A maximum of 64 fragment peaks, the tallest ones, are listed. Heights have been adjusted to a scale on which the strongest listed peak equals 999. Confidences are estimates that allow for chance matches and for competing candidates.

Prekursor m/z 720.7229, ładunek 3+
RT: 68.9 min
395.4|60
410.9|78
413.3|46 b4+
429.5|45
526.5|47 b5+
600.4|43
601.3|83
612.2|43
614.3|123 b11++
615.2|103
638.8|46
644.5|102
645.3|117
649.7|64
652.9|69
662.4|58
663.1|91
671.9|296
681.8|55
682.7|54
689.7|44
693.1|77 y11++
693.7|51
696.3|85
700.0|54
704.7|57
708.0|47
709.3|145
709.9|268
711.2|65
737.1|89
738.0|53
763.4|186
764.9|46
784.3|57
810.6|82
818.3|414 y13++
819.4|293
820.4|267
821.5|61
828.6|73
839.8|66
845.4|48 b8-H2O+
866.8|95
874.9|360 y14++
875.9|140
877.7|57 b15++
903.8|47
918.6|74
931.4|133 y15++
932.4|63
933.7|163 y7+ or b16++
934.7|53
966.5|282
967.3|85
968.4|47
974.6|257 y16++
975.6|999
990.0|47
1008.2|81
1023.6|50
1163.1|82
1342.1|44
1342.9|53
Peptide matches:
1. VLSILYSSHNLNPWELFK (99%)
Modified residues: none
Formula: C103H154N24O27
Precursor mass error: +2.5 ppm
Bonds covered: 7 of 17
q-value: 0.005
Source protein: LD34181p (SA1, Q9VM62)
Taxon: Drosophila melanogaster
Observed mass: 2159.147 Da
Residues the ladder does not order: V1-L2, Y6-S7, S8-L11, N12-E15, L16-K18

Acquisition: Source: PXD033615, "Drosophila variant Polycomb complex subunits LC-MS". Sample source (organism): Drosophila melanogaster. The sample: material: embryo nuclear extract; time: 12 to 24 h embryos; treatment: bait Jarid2; genotype: BioTAP-tagged transgenic line; method: BioTAP-XL affinity purification. enzyme=trypsin. The fragments were produced by CID. Fragments were measured at unit resolution, so match them within 0.5 m/z.